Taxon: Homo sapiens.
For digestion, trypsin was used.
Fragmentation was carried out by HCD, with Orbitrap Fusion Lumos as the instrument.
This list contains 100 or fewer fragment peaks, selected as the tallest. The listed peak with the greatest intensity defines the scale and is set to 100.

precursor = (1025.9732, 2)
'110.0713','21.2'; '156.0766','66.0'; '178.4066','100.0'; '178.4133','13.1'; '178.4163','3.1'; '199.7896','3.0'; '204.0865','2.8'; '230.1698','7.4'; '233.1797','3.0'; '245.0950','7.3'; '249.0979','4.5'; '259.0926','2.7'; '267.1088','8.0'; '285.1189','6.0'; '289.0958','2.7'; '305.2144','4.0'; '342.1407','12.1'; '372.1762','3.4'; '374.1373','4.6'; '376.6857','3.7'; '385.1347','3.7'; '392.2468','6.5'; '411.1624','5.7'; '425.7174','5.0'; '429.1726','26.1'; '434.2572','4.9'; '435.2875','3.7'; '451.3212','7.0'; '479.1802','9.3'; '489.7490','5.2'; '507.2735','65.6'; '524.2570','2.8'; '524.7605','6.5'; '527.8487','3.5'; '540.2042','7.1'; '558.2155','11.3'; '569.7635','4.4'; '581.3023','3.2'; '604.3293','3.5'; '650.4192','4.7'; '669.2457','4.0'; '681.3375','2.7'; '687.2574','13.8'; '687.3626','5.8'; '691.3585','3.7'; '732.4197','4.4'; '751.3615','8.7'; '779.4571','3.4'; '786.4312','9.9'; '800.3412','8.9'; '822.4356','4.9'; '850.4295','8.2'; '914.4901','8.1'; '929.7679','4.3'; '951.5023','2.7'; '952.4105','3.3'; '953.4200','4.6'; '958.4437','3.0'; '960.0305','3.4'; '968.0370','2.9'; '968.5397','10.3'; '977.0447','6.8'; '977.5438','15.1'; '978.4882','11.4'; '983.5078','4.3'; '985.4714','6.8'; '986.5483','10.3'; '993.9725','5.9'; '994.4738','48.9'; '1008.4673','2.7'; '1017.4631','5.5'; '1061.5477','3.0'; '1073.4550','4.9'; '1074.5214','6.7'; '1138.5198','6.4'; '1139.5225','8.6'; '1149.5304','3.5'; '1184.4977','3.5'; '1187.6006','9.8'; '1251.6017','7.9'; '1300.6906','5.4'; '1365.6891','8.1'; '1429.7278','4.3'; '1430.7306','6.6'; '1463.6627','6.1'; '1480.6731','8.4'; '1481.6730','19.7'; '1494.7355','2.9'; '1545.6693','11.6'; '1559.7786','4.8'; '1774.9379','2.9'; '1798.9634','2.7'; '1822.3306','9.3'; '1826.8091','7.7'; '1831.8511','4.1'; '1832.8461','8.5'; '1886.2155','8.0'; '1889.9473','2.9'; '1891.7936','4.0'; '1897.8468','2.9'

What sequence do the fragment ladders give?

Neutral precursor mass: 2049.932 Da, from m/z 1025.9732 at charge 2+.

y ions, from the C-terminus, starting at water plus a proton (19.018):
y1 156.0766: +137.0588 = H
y2 285.1189: +129.0423 = E
y3 342.1407: +57.0218 = G
y4 429.1726: +87.0319 = S
y5 558.2155: +129.0429 = E
y6 687.2574: +129.0419 = E
y7 800.3412: +113.0838 = L/I
y9 1073.4550: +273.1138 = perhaps C(+57.02) + L/I, or S + W (order unknown)
MH+ exceeds the last y ion by 977.48, corresponding to a stretch of undetermined residues

With a proton (1.007) as the starting point, the b ladder from the N-terminus reads:
b1 392.2468: +391.2395 = S with the terminal +304.21
b2 507.2735: +115.0267 = D
b3 604.3293: +97.0558 = P
b4 751.3615: +147.0322 = M(+15.99)
b5 850.4295: +99.0680 = V
b6 978.4882: +128.0587 = Q
b7 1138.5198: +160.0316 = C(+57.02)
b8 1251.6017: +113.0819 = L/I

Assigned peptide (tmtpro)-SDPM(ox)VQC(cam)IIEESGEH, theoretical mass 2049.931 Da. The masses do not tell L from I, so that choice is not read from the ladders.

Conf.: 0.99
Peak assignments:
ion	m/z
y1	156.0766
y2	285.1189
y3	342.1407
y4	429.1726
y5	558.2155
y6	687.2574
y7	800.3412
y9	1073.4550
b1	392.2468
b2	507.2735
b3	604.3293
b4	751.3615
b5	850.4295
b6	978.4882
b7	1138.5198
b8	1251.6017
y2-H2O	267.1088
y4-H2O	411.1624
y5-H2O	540.2042
y6-H2O	669.2457
y10-NH3	1184.4977
y13-CH4SO	1480.6731
b4-CH4SO	687.3626
b5-CH4SO	786.4312
b6-CH4SO	914.4901
b7-CH4SO	1074.5214
b8-CH4SO	1187.6006
b9-CH4SO	1300.6906
b10-CH4SO	1429.7278
a5	822.4356
parent-CH4SO²⁺	993.9725
parent-NH3²⁺	1017.4631
internal-IEE	372.1762
imm(H)	110.0713
tag ion	305.2144
b7 13C	1139.5225
b10-CH4SO 13C	1430.7306